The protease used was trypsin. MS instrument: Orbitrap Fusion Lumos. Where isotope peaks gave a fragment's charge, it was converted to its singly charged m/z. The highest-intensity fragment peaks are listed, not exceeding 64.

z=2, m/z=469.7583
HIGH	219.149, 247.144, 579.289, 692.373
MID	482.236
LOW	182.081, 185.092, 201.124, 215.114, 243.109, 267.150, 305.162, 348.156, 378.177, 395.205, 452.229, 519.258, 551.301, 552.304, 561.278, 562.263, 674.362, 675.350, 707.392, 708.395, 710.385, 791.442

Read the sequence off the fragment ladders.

Precursor m/z 469.7583, charge 2+, neutral mass 937.502 Da.

y ladder, read from the C-terminal end, beginning with water plus a proton (19.018):
y(n) 395.205: +376.187 = a gap, not read here
y(n) 482.236: +87.031 = S
y(n) 579.289: +97.053 = P
y(n) 692.373: +113.084 = L/I
y(n) 791.442: +99.069 = V
Between the last y ion and the whole peptide (MH+): 147.07 = F

Sequence with mass gaps: FVLPS[gap 376.187]. I and L are not distinguished.

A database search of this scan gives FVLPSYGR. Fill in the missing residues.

376.187: YGR, 376.186 by calculation
Total: 937.502 Da calculated, 937.502 Da from the precursor.

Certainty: 0.99
Identified fragments:
ion	m/z
y3	395.205
y4	482.236
y5	579.289
y6	692.373
y7	791.442
b2	247.144
y2-17	215.114
y3-17	378.177
y5-18	561.278
y5-17	562.263
y6-18	674.362
y6-17	675.350
a2	219.149
internal-PS	185.092
internal-PSY	348.156